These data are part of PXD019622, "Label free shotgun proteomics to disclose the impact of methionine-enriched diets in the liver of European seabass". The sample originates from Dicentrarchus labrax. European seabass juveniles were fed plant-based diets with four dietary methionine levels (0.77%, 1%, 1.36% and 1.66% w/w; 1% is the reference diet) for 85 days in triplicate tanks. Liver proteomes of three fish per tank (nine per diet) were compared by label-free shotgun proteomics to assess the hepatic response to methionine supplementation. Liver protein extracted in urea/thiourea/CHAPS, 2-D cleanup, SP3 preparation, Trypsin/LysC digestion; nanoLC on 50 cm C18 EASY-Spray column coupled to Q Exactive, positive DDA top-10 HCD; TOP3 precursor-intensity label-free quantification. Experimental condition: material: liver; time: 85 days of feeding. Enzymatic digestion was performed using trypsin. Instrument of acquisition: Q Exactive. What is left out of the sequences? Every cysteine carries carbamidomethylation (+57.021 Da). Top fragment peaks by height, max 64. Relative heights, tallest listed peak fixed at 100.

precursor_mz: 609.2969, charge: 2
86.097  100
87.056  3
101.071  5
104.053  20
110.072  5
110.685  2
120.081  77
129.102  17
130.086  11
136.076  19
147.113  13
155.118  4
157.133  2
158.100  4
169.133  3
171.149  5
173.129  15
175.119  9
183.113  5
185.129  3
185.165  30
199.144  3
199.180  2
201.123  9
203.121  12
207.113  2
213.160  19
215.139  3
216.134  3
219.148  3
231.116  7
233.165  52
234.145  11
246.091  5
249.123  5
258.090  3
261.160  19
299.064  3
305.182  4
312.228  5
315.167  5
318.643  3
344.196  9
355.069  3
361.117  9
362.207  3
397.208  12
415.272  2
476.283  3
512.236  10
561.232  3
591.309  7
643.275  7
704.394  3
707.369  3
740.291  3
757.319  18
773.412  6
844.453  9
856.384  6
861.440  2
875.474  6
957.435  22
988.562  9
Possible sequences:
  LFTVNMDYSK (confident, 99%)
Precursor error: -0.5 ppm; Matched intensity: 71%; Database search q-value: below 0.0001; Neutral mass: 1216.579 Da; Order taken from the database: L1-F2
Peak labels: 86.097 -> imm(L/I), 87.056 -> imm(N), 104.053 -> imm(M), 120.081 -> imm(F), 129.102 -> y1-H2O, 130.086 -> y1-NH3, 136.076 -> imm(Y), 147.113 -> y1, 173.129 -> internal TV-CO, 183.113 -> internal TV-H2O, 201.123 -> internal TV, 216.134 -> y2-H2O, 233.165 -> a2, 234.145 -> y2, 246.091 -> internal NM, 249.123 -> internal FT, 261.160 -> b2, 315.167 -> internal TVN, 344.196 -> b3-H2O, 361.117 -> internal NMD, 362.207 -> b3, 397.208 -> y3, 512.236 -> y4, 643.275 -> y5, 740.291 -> y6-NH3, 757.319 -> y6, 856.384 -> y7, 957.435 -> y8